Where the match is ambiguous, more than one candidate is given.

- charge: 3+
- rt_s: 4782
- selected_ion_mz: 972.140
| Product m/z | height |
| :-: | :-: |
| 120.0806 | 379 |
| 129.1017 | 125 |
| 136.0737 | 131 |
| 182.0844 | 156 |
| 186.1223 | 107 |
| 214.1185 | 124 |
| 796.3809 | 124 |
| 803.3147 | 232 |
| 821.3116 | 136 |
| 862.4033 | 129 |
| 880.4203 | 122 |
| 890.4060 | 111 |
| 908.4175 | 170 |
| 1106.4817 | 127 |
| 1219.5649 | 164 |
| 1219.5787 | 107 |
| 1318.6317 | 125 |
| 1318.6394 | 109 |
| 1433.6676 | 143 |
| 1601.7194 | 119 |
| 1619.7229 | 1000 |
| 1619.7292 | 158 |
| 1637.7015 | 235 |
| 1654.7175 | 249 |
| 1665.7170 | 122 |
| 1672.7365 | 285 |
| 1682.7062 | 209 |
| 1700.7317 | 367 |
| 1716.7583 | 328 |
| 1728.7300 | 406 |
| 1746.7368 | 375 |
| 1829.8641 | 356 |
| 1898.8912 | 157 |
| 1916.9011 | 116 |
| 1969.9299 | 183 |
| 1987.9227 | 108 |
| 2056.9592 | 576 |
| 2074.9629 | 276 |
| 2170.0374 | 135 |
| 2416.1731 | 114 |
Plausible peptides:
#1 GWHM[+15.9949]VDNHILVDGEPISASILDFGLY, 80%
#2 something else, 20%
Neutral mass: 2913.398 Da
Labelled peaks:
b19-H2O: 2056.96
imm(F): 120.08
b16: 1829.86
b15: 1716.76
b19: 2074.96
b18-H2O: 1969.93
b10: 1219.56
b14: 1619.73
b17-H2O: 1898.89
y1: 182.08
b12: 1433.67
b20-H2O: 2170.04
imm(Y): 136.07
b9: 1106.48
b14-H2O: 1601.72
b17: 1916.90
b22: 2416.17
b11: 1318.64
b18: 1987.92

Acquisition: Proteins were subjected to digestion with trypsin.